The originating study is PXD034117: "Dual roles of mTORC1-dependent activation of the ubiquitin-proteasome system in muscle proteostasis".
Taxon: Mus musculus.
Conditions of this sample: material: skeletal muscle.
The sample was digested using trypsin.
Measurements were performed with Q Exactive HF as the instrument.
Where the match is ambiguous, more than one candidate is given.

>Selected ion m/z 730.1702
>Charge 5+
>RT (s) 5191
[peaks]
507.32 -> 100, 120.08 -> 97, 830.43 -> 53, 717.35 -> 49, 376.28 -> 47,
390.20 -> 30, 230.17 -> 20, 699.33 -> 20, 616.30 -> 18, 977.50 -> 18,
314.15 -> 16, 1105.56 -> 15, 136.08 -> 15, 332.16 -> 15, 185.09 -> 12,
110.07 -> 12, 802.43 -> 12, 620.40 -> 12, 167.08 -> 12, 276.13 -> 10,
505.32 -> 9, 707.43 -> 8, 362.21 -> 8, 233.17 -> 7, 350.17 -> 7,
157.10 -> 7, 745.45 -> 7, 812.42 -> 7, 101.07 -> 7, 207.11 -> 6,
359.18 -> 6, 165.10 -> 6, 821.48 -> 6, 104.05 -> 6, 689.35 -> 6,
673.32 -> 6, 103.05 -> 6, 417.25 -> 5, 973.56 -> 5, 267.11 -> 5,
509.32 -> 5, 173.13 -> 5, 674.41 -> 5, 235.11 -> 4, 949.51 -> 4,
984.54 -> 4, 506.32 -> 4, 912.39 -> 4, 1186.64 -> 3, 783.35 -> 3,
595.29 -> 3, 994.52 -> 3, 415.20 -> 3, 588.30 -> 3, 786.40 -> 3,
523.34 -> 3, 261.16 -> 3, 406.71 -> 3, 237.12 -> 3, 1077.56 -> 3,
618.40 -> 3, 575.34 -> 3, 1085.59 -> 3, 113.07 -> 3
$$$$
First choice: [TMT6plex]-C[Carbamidomethyl]PETLFQPSFIGMESAGIHETTYNSIMK[TMT6plex], near certain, 99%
Modifications: a TMT 6/10/11-plex tag on the N-terminus, carbamidomethylation on C1 and a TMT 6/10/11-plex tag on K28
Elemental formula: C156[13C]8H254N36[15N]2O49S3
Theoretical neutral mass: 3645.7923 Da
Intensity explained: 86%
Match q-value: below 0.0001
Precursor neutral mass: 3645.815 Da
Order taken from the database: P2-E3, P8-E20
Peaks accounted for:
  101.07 imm Q
  104.05 imm M
  110.07 imm H
  120.08 imm F
  136.08 imm Y
  157.10 internal PS-CO
  167.08 internal PS-H2O
  185.09 internal PS
  207.11 internal SF-CO
  230.17 tag ion
  233.17 internal LF-CO
  235.11 internal SF
  261.16 internal LF
  267.11 internal HE
  276.13 internal FQ
  314.15 internal PSF-H2O
  332.16 internal PSF
  362.21 a1
  376.28 y1
  390.20 b1
  507.32 y2
  588.30 a3
  616.30 b3
  620.40 y3
  689.35 a4
  699.33 b4-H2O
  707.43 y4
  717.35 b4
  802.43 a5
  812.42 b5-H2O
  821.48 y5
  830.43 b5
  949.51 a6
  977.50 b6
  984.54 y6
  1077.56 a7
  1085.59 y7
  1105.56 b7
  1186.64 y8